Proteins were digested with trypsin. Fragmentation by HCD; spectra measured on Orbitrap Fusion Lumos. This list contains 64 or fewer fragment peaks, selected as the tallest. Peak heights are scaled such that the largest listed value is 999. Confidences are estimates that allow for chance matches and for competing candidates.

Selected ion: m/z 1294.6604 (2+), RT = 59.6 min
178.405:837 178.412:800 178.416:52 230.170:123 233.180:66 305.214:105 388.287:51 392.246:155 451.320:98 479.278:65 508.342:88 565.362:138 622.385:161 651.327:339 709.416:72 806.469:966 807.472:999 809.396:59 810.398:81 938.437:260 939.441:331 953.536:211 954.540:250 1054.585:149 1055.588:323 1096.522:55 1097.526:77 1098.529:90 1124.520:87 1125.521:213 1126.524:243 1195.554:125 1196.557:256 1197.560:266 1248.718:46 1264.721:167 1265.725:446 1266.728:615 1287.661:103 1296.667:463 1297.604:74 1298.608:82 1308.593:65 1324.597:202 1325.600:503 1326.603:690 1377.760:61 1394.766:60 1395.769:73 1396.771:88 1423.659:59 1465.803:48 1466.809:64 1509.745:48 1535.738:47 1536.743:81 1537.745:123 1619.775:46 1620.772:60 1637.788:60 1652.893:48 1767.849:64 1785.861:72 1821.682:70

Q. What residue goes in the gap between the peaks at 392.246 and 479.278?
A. Gap: 87.032 | Match: serine (S) | Residue mass: 87.032

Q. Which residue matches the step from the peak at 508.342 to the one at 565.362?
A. Gap: 57.020 | Match: glycine (G) | Residue mass: 57.021

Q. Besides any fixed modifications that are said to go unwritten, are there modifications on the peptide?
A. Modified: yes (a TMTpro tag on the N-terminus and a TMTpro tag on K20).

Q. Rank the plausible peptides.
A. (tmtpro)-SSGDGTEWAEPITFPSGGGK(tmtpro) [0.99]

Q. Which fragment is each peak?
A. y6 isotope = 807.472, y6 = 806.469, b4 = 651.327, b7 = 938.437, y7 isotope = 954.540, y7 = 953.536, b10 = 1324.597, y10 = 1264.721, y4 = 622.385, b1 = 392.246, y8 = 1054.585, y3 = 565.362, b9 = 1195.554, whole tag = 305.214, y1 = 451.320, y2 = 508.342, b8 = 1124.520, y5 = 709.416, b2 = 479.278, b6 = 809.396, a8 = 1096.522

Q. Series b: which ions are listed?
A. b1, b2, b4, b6, b7, b8, b9 and b10.

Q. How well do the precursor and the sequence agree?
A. The calculated m/z comes out at 1294.6598, for an error of +0.4 ppm.